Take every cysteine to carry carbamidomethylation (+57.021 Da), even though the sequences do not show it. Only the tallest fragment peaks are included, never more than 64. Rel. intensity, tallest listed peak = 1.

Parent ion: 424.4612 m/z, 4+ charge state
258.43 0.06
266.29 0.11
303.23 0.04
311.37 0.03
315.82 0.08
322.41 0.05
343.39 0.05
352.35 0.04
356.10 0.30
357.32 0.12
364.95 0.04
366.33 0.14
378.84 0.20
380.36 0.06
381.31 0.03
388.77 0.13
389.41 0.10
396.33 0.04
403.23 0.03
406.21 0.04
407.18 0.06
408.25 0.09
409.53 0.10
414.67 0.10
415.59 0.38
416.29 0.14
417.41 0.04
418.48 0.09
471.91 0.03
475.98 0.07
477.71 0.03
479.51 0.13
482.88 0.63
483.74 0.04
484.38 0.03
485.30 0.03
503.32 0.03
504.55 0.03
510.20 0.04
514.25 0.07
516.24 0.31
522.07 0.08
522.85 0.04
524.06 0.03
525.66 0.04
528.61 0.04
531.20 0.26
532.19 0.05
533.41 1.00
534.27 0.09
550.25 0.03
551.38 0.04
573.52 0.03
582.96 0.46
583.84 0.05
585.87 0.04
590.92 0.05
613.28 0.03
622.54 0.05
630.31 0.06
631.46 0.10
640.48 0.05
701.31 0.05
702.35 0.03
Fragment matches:
409.53  y6²⁺
482.88  y7²⁺ +F
533.41  y8²⁺ +T
356.10  y8³⁺
582.96  y9²⁺ +V
522.07  y13³⁺
303.23  b3 +MGN
416.29  b4 +I
531.20  b5 +D
266.29  b5²⁺
630.31  b6 +V
366.33  b7²⁺ +T
631.46  y10-H2O²⁺
417.41  b4+i
532.19  b5+i
Match: MGNIDVTFEEHFKK
Probability correct: 99%
Modifications: none
Calculated monoisotopic mass: 1693.8134 Da
Explained intensity: 51%
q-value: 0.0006
Protein: EF-hand domain-containing protein (A0A8W8MDN1)
Protein positions: 40-53
Species: Magallana gigas
Precursor neutral mass: 1693.816 Da
Order taken from the database: G2-N3, E9-K14

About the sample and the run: Sample: Magallana gigas. Experimental condition: material: gill mitochondria; extract: phosphoprotein-enriched mitochondrial proteins. The proteins were cleaved with trypsin. MS2 resolution: low (0.5 m/z tolerance).